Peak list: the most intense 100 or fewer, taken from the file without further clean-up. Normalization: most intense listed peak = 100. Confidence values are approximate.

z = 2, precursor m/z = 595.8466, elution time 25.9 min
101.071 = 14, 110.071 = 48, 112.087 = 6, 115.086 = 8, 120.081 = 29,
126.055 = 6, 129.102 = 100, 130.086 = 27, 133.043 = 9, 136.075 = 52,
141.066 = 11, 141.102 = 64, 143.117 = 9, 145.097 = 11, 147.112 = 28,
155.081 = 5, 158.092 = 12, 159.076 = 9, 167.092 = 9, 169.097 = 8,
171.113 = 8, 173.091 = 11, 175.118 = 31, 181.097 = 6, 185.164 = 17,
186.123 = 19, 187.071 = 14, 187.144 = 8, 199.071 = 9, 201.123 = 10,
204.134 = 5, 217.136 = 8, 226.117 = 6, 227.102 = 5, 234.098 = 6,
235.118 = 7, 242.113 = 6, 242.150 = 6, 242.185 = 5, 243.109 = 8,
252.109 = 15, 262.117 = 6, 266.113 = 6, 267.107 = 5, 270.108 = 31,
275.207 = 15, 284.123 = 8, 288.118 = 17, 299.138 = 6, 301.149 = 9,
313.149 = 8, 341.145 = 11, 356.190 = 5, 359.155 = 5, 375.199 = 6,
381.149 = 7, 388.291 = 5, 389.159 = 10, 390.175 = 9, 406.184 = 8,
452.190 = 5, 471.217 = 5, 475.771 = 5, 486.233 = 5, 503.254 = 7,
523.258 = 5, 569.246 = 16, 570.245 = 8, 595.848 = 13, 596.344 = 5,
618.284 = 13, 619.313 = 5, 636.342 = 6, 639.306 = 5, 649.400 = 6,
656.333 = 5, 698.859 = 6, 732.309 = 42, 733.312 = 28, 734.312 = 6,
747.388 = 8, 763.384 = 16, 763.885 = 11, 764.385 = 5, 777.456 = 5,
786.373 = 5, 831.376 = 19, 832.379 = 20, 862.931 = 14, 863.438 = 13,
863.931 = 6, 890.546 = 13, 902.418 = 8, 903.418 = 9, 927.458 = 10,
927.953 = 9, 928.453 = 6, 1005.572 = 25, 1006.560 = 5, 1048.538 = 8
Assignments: 147.11 (y1 +K), 275.21 (y2 +K), 388.29 (y3 +L), 649.40 (y5 +NF), 777.46 (y6 +Q), 890.55 (y7 +L), 1005.57 (y8 +D), 186.12 (b1 +[Carbamidomethyl]-K), 301.15 (b2 +D), 656.33 (b5 +LQN), 129.10 (y1-H2O), 130.09 (y1-NH3), 284.12 (b2-NH3), 639.31 (b5-NH3), 786.37 (b6-NH3), 595.85 (p²⁺), 101.07 (imm. Q), 120.08 (imm. F), 596.34 (p²⁺ iso1)
First choice: [Carbamidomethyl]-KDLQNFLKK
Confidence: low, 50%
Also possible: K[Carbamidomethyl]DLQNFLKK [low, 40%]
Too few site-determining ions to place the modification firmly.
Protein: Protein S100-A9 (S100A9, P06702)
Residues: 43-51
Protein's organism: Homo sapiens

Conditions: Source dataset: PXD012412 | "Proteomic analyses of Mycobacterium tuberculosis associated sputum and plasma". Species in the dataset: Mycobacterium tuberculosis and Homo sapiens. The sample: extract: FASP tryptic digest. The protease here was trypsin. Measured on Q Exactive (HCD).